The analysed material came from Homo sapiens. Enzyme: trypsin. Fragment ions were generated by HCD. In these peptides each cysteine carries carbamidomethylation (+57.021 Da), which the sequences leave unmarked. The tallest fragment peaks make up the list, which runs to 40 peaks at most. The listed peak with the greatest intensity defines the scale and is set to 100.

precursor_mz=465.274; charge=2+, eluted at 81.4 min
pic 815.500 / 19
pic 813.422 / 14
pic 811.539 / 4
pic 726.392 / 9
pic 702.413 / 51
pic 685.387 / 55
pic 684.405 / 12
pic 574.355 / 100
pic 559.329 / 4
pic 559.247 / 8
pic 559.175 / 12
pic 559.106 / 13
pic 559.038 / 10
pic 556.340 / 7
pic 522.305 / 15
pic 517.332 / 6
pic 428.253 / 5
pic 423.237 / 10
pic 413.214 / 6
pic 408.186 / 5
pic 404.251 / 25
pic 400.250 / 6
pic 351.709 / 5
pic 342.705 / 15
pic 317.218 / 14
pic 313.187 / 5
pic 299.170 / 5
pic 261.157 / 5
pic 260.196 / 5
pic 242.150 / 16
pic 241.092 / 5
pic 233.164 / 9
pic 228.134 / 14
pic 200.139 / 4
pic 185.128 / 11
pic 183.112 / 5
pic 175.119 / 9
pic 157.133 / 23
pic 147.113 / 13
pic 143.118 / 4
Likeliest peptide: [+43.0058]-ALQGISGLK - 99%
Modified residues: carbamylation on the N-terminus
Elemental formula: C40H72N12O13
Bond coverage: 8 of 8
Measured neutral mass: 928.533 Da
Residues the ladder does not order: none
Matched peaks: y1 at 147.113, a2 at 200.139, b2 at 228.134, internal LQ at 242.150, y2 at 260.196, internal LQG at 299.170, y3 at 317.218, y7-H2O(2+) at 342.705, y7(2+) at 351.709, y4 at 404.251, b4 at 413.214, y5 at 517.332, y6-H2O at 556.340, y6 at 574.355, y7-H2O at 684.405, y7-NH3 at 685.387, y7 at 702.413, y8 at 815.500